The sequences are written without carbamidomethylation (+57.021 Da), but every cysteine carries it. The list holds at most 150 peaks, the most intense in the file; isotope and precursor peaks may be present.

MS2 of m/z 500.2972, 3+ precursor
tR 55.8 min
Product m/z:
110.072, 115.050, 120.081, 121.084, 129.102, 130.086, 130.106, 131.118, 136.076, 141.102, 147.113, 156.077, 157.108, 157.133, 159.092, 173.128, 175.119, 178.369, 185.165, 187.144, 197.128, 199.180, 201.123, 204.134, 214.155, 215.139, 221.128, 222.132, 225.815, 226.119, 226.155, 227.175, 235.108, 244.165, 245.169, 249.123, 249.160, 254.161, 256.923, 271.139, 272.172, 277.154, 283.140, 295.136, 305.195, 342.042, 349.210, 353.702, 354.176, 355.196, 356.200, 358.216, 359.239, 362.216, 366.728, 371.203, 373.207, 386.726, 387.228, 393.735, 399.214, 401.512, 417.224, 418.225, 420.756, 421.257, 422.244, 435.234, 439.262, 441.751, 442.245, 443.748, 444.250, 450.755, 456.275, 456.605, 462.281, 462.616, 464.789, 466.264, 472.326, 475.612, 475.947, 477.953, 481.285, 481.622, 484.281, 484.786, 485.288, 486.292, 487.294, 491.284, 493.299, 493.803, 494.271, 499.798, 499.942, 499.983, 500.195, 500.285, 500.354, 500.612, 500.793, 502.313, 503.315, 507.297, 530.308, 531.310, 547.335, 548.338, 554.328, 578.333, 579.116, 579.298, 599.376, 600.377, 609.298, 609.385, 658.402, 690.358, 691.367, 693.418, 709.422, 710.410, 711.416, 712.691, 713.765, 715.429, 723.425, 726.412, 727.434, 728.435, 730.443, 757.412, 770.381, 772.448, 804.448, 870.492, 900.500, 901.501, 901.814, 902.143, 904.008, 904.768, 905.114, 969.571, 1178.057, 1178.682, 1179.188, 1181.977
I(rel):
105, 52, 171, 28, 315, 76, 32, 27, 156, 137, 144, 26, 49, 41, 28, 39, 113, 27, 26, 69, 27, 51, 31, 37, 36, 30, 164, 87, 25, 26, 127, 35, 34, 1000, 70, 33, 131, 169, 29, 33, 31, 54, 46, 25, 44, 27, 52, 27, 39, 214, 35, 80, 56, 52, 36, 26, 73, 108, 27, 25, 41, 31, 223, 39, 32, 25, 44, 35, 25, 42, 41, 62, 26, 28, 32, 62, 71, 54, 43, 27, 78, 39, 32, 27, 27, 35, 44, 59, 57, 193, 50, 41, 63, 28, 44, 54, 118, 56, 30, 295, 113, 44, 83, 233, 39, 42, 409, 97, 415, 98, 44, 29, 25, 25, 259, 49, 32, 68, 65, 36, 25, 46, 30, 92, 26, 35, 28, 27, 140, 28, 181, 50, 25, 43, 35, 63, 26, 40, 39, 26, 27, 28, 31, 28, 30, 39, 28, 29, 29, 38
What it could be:
1. RPYIK[GG]QLLEPK (secure, 99%)
Error: +2.0 ppm; Protein match: 60s ribosomal protein l20 (A0A0F7SYB0); Location: 177-187; Species: Phaffia rhodozyma
Annotated peaks: 147.113 y1, 244.165 y2, 373.207 y3, 486.292 y4, 599.376 y5, 727.434 y6, 969.571 y7, 254.161 b2, 417.224 b3, 530.308 b4, 772.448 b5, 386.726 b5^2+, 900.500 b6, 450.755 b6^2+, 507.297 b7^2+, 129.102 y1-18, 130.086 y1-17, 226.155 y2-18, 355.196 y3-18, 709.422 y6-18, 710.410 y6-17, 399.214 b3-18, 441.751 b6-18^2+, 442.245 b6-17^2+, 502.313 a4, 199.180 LL-28 internal, 227.175 LL internal, 249.160 YI-28 internal, 277.154 YI internal, 371.203 K[GG]Q internal, 136.076 immonium Y, 130.106 y1-18 isotope, 245.169 y2 isotope, 356.200 y3-18 isotope, 387.228 b5^2+ isotope, 418.225 b3 isotope, 487.294 y4 isotope, 503.315 a4 isotope, 531.310 b4 isotope, 600.377 y5 isotope, 711.416 y6-17 isotope, 728.435 y6 isotope, 901.501 b6 isotope

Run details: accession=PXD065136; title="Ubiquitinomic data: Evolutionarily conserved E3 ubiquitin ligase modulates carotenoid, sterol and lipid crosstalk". Organism: Phaffia rhodozyma. The sample: strain: CBS 6938; genotype: wild type; material: cells; time: 12 h culture; extract: K-ε-GG ubiquitin remnant peptide enrichment. The peptides result from digestion with trypsin. Instrument: Q Exactive HF-X; fragmentation: HCD.